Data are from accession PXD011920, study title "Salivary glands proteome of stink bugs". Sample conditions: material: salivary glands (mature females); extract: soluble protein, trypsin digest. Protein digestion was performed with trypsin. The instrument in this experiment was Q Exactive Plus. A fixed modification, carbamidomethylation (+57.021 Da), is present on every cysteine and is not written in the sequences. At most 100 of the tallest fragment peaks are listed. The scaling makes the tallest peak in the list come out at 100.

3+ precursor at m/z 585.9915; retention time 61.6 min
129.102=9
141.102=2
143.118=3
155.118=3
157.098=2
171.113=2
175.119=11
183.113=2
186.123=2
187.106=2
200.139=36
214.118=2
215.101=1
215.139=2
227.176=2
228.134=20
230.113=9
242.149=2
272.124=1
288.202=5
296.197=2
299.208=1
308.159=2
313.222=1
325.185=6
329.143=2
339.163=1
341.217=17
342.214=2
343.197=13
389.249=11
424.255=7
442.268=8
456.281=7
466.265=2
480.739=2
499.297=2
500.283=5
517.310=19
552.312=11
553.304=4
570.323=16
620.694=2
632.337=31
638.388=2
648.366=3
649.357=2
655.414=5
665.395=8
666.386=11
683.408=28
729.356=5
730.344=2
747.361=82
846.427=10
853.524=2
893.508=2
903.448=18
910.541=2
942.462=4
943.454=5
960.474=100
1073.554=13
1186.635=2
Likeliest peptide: NLLTQLLGGVDDQTLR, secure
PTMs: none | Precursor mass error: +0.0 ppm | Intensity explained: 95% | Bonds covered: 14 of 15
Labelled peaks:
960.474	y9
747.361	y6
200.139	a2
632.337	y5
683.408	b6
228.134	b2
517.310	y4
903.448	y8
341.217	b3
570.323	b5
343.197	int(LTQ)
1073.554	y10
389.249	y3
666.386	b6-NH3
552.312	b5-H2O
175.119	y1
846.427	y7
129.102	int(GV-CO)
230.113	int(TQ)
442.268	b4
665.395	b6-H2O
456.281	int(LLTQ)
424.255	b4-H2O
325.185	int(LTQ-H2O)
288.202	y2
943.454	y9-NH3
500.283	y4-NH3
729.356	y6-H2O
655.414	a6
942.462	y9-H2O
143.118	int(LG-CO)
214.118	int(GGV)
910.541	b9
329.143	int(GGVD)
215.139	int(LT)
157.098	int(GV)
1186.635	y11
480.739	y9++
171.113	int(LG)
499.297	y4-H2O
186.123	y3-H2O++
893.508	b9-NH3
730.344	y6-NH3
308.159	y5-NH3++
187.106	int(VD-CO)
227.176	int(LL)
242.149	int(QL)
272.124	int(GVD)
215.101	int(VD)
313.222	a3